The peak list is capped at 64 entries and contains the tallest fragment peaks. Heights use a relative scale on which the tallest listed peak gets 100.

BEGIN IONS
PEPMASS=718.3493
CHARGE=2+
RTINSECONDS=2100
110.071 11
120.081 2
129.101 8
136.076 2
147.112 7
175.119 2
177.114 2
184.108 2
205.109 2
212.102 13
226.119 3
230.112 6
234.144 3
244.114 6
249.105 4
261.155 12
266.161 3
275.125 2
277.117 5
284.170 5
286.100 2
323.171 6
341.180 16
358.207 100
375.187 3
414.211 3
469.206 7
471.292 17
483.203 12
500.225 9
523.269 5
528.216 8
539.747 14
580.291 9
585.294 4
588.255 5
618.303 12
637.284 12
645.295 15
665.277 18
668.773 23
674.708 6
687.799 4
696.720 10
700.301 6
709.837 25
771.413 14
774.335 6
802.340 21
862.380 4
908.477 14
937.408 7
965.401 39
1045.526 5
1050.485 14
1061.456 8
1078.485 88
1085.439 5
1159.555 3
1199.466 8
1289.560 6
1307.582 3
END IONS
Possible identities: {"FENHHHYLPNK": "secure"}
Mods: none
Chemical formula: C66H90N20O17
Calculated mass: 1434.6793 Da
Precursor mass error: +3.3 ppm
Share of listed intensity explained: 79%
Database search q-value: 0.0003
Observed mass: 1434.684 Da
Order not shown by the fragments: F1-E2
Peak annotations:
y1: 147.112
y2: 261.155
y3: 358.207
y4: 471.292
y6: 771.413
y7: 908.477
y8: 1045.526
y8 2+: 523.269
y9: 1159.555
y9 2+: 580.291
b2: 277.117
b4: 528.216
b5: 665.277
b6: 802.340
b7: 965.401
b7 2+: 483.203
b8: 1078.485
b8 2+: 539.747
b10: 1289.560
b10 2+: 645.295
y1-H2O: 129.101
y3-NH3: 341.180
b8-NH3: 1061.456
a4: 500.225
a5: 637.284
a7: 937.408
a8: 1050.485
parent-NH3 2+: 709.837
int. PN-CO: 184.108
int. PN: 212.102
int. HH: 275.125
int. HYL: 414.211
immonium H: 110.071
immonium F: 120.081
immonium Y: 136.076

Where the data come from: The proteins were cleaved with trypsin. Spectra were acquired on LTQ Orbitrap Elite.